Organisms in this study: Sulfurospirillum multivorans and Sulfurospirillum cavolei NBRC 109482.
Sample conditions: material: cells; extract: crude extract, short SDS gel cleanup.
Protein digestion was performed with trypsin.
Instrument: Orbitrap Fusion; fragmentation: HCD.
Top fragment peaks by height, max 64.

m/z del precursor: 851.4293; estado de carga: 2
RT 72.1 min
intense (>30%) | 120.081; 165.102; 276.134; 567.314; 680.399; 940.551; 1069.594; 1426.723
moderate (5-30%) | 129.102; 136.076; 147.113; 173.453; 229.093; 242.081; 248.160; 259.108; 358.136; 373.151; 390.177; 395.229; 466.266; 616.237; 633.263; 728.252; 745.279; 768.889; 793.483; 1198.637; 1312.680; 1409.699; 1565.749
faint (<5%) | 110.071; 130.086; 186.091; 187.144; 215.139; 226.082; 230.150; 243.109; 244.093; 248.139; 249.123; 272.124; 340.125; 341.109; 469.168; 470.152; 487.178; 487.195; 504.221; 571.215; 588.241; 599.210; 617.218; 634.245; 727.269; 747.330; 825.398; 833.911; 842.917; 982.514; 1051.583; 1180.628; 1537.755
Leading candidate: FQNNEEFILTAFTK 99%
Mods: none
Chemical formula: C79H116N18O24
Theoretical neutral mass: 1700.8410 Da
Precursor error: +1.8 ppm
Explained intensity: 82%
Cleavages seen: 12 of 13
Source protein: Thoeris protein ThsA Macro domain-containing protein (SMUL_2550, A0AA86AQ87)
Residues: 170-183
Organism: Sulfurospirillum multivorans
Measured neutral mass: 1700.844 Da
Residues whose order the peaks leave open: F1-Q2
Peak annotations: 120.081 immonium F, 276.134 b2+, 680.399 y6+, 1426.723 y12+, 940.551 y8+, 567.314 y5+, 1069.594 y9+, 793.483 y7+, 259.108 b2-NH3+, 466.266 y4+, 395.229 y3+, 1198.637 y10+, 248.160 y2+, 1312.680 y11+, 129.102 y1-H2O+, 147.113 y1+, 1409.699 y12-NH3+, 390.177 b3+, 745.279 b6-NH3+, 633.263 b5+, 358.136 internal-NNE, 616.237 b5-NH3+, 768.889 y13-H2O++, 229.093 internal-NN, 373.151 b3-NH3+, 1051.583 y9-H2O+, 842.917 precursor-NH3++, 130.086 y1-NH3+, 243.109 internal-QN, 487.195 b4-NH3+, 504.221 b4+, 248.139 a2+, 340.125 internal-NNE-H2O, 1180.628 y10-H2O+, 215.139 internal-LT, 226.082 internal-NE-H2O, 187.144 internal-LT-CO, 249.123 internal-FT, 230.150 y2-H2O+, 487.178 internal-NNEE, 244.093 internal-NE